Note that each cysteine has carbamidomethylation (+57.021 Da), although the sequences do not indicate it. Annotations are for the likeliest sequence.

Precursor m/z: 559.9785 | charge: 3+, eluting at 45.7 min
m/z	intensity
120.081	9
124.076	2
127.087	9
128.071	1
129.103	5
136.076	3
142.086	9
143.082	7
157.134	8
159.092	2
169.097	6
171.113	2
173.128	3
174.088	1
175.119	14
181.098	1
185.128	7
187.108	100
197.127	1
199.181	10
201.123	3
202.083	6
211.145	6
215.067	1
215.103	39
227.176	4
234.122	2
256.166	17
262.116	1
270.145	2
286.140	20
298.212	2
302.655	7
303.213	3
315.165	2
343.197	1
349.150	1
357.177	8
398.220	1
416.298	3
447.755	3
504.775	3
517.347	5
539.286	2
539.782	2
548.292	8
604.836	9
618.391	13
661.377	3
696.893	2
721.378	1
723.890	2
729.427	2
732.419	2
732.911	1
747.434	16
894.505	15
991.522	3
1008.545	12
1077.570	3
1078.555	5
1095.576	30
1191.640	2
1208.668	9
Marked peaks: 175.12 is y1, 303.21 is y2, 416.30 is y3, 517.35 is y4, 618.39 is y5, 747.43 is y6, 894.51 is y7, 447.76 is y7++, 1008.55 is y8, 504.78 is y8++, 1095.58 is y9, 548.29 is y9++, 1208.67 is y10, 604.84 is y10++, 661.38 is y11++, 696.89 is y12++, 732.42 is y13++, 215.10 is b2, 286.14 is b3, 357.18 is b4, 729.43 is y6-H2O, 991.52 is y8-NH3, 1077.57 is y9-H2O, 1078.56 is y9-NH3, 539.29 is y9-H2O++, 539.78 is y9-NH3++, 1191.64 is y10-NH3, 187.11 is a2, 143.08 is AA internal, 157.13 is AL-CO internal, 171.11 is VA internal, 173.13 is LS-CO internal, 174.09 is SN-CO internal, 185.13 is AL internal, 199.18 is LL-CO internal, 201.12 is LS internal, 202.08 is SN internal, 227.18 is LL internal, 234.12 is NF-CO internal, 256.17 is AAL internal, 262.12 is NF internal, 298.21 is ALL internal, 315.17 is LSN internal, 349.15 is SNF internal, 120.08 is Imm-F
Peptide candidates: {"DVAALLSNFETTLKR": "99%"}
PTMs: none
Formula: C74H124N20O24
Calculated monoisotopic mass: 1676.9097 Da
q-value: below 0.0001
Protein match: cysteine--tRNA ligase (EmuJ_000793800, A0A068Y759)
Protein positions: 633-647
Neutral mass: 1676.914 Da
Order not shown by the fragments: D1-V2

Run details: Sample from Echinococcus multilocularis. Sample details: material: metacestode vesicle tissue; method: nanoLC C18, Q Exactive, data-dependent label-free. The proteins underwent trypsin digestion. MS2 fragmentation method: HCD.